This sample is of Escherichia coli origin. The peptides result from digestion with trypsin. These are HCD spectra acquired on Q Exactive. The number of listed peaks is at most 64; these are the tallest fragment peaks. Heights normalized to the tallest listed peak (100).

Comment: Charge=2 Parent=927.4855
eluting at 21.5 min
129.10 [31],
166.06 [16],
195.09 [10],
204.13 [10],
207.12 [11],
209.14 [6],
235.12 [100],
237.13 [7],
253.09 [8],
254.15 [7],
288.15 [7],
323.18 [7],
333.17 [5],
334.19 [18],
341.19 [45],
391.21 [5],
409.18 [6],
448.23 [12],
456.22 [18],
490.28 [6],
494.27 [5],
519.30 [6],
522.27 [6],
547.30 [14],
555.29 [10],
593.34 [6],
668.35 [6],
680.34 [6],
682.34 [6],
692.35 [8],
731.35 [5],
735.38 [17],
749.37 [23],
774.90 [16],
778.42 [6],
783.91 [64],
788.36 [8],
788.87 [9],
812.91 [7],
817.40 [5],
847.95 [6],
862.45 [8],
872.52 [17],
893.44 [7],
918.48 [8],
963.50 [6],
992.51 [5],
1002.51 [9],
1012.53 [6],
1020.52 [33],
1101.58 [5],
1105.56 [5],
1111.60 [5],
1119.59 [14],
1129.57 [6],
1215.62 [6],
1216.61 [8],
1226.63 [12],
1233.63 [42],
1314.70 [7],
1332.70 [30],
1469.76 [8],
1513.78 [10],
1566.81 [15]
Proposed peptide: TK(+58.01)PHVNVGTIGHVDHGK
Posterior probability: 60%
Other possibilities: (+58.01)-TKPHVNVGTIGHVDHGK (5%); something else (35%)
Ion assignments for the first candidate:
204.13	y2 +GK
341.19	y3 +H
456.22	y4 +D
555.29	y5 +V
692.35	y6 +H
749.37	y7 +G
862.45	y8 +I
963.50	y9 +T
1020.52	y10 +G
1119.59	y11 +V
1233.63	y12 +N
1332.70	y13 +V
1469.76	y14 +H
1566.81	y15 +P
783.91	y15++
288.15	b2 +TK(+58.01)
522.27	b4 +PH
735.38	b6 +VN
992.51	b9 +VGT
1513.78	b14
129.10	y1-H2O
323.18	y3-H2O
731.35	y7-H2O
1002.51	y10-H2O
1101.58	y11-H2O
1215.62	y12-H2O
1216.61	y12-NH3
1314.70	y13-H2O
774.90	y15-H2O++
494.27	a4
918.48	parent-H2O++
195.09	internal-GH
207.12	internal-PH-CO
209.14	internal-HV-CO
235.12	internal-PH
237.13	internal-HV
253.09	internal-DH
334.19	internal-PHV
409.18	internal-GHVD
547.30	internal-PHVNV